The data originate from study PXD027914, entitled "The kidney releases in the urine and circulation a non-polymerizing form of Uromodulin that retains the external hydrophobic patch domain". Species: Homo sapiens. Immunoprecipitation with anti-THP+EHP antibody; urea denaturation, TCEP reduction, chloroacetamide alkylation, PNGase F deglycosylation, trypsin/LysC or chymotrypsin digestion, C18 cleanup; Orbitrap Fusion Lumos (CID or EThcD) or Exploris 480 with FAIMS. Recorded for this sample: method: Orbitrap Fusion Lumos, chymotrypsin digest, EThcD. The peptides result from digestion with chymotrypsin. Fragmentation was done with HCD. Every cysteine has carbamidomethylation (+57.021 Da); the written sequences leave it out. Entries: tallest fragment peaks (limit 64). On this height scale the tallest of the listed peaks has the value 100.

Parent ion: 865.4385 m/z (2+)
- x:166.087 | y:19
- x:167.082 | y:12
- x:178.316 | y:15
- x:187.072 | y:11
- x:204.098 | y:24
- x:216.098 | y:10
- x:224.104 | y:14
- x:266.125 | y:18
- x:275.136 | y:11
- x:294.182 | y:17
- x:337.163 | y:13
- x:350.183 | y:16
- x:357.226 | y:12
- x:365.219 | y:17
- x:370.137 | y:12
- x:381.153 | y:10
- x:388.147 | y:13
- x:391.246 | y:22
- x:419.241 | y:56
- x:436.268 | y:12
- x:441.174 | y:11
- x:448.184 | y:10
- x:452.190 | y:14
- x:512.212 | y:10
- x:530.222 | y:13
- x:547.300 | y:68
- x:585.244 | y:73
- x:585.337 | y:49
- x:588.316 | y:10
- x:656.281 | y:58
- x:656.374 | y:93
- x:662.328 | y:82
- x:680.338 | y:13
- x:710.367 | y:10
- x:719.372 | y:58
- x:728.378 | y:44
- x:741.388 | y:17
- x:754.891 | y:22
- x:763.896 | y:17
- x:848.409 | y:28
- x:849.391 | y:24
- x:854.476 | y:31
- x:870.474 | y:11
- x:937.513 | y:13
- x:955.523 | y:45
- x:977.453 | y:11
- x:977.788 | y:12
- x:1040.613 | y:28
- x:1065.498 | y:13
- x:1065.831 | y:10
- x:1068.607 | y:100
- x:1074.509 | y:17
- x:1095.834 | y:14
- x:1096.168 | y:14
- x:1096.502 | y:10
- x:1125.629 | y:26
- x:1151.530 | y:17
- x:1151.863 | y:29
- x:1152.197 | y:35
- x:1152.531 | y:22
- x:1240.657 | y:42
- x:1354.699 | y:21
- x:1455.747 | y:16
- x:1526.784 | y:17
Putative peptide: SLRVEAPTTLGDNTAAN (confident, 99%)
PTMs: none
Chemical formula: C71H120N22O28
Explained intensity: 45%
Bonds covered: 12 of 16
Protein match: Vitelline membrane outer layer protein 1 homolog (VMO1, Q7Z5L0)
Protein positions: 124-140
Taxon: Homo sapiens
Precursor neutral mass: 1728.862 Da
Termini: one end was not made by the enzyme
Matched peaks: y(2) +AN (204.098); y(3) +A (275.136); y(10) (977.453); y(11) +P (1074.509); b(3) +SLR (357.226); b(5) +VE (585.337); b(6) +A (656.374); b(8) +PT (854.476); b(9) +T (955.523); b(10) +L (1068.607); b(11) +G (1125.629); b(12) +D (1240.657); b(13) +N (1354.699); b(14) +T (1455.747); b(14)(2+) (728.378); b(15) +A (1526.784); b(15)(2+) (763.896); y(2)-NH3 (187.072); b(9)-H2O (937.513); b(14)-H2O(2+) (719.372); b(15)-H2O(2+) (754.891); a(10) (1040.613); NT internal (216.098); GDNT internal (388.147)